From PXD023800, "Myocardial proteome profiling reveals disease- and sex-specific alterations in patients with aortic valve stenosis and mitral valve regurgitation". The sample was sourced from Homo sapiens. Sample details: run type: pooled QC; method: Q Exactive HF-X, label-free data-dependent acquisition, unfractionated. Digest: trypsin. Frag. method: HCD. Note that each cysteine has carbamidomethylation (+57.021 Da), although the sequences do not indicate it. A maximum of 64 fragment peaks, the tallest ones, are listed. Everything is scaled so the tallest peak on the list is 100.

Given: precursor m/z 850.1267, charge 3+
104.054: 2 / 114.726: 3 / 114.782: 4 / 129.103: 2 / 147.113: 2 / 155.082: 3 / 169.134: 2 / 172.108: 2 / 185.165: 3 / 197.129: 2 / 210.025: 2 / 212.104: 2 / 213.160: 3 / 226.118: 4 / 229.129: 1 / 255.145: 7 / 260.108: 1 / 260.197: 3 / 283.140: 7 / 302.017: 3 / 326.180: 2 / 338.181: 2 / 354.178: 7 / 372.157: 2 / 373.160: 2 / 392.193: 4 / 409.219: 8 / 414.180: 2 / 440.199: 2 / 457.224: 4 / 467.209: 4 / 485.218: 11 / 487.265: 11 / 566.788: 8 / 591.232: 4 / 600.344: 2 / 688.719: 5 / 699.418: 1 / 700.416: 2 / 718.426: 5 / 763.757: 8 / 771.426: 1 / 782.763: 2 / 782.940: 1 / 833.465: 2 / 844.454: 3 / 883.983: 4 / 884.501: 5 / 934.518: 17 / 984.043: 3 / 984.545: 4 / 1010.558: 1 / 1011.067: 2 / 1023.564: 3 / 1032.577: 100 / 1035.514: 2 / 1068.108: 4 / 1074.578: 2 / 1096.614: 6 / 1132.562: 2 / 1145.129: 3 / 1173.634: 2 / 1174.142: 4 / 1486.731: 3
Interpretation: MAGPGAPVTTTEPVTVQEILQRPR [highly likely]
Molecular formula: C110H186N32O35S | Calculated mass: 2547.3479 Da | Precursor error: +4.1 ppm | Bond coverage: 11 of 23 | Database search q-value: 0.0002 | Protein match: Myosin-binding protein C, cardiac-type (MYBPC3, Q14896) | Residues: 949-972 | Neutral mass: 2547.358 Da | Cleavage: one end was not made by the enzyme | Residues the ladder does not order: M1-A2, P13-R24
What each peak is: 718.43 -> y12 2+, 782.94 -> y13 2+, 833.47 -> y14 2+, 883.98 -> y15 2+, 934.52 -> y16 2+, 984.04 -> y17 2+, 1032.58 -> y18 2+, 1068.11 -> y19 2+, 1096.61 -> y20 2+, 1145.13 -> y21 2+, 763.76 -> y21 3+, 1173.63 -> y22 2+, 782.76 -> y22 3+, 260.11 -> b3, 414.18 -> b5, 485.22 -> b6, 255.15 -> y2-NH3, 1023.56 -> y18-H2O 2+, 467.21 -> b6-H2O, 457.22 -> a6, 844.45 -> precursor-NH3 3+, 155.08 -> int(GP), 169.13 -> int(PV-CO), 197.13 -> int(PV), 212.10 -> int(GPG), 226.12 -> int(AGP), 283.14 -> int(AGPG), 104.05 -> M immonium, 984.55 -> y17 2+ isotope, 1174.14 -> y22 2+ isotope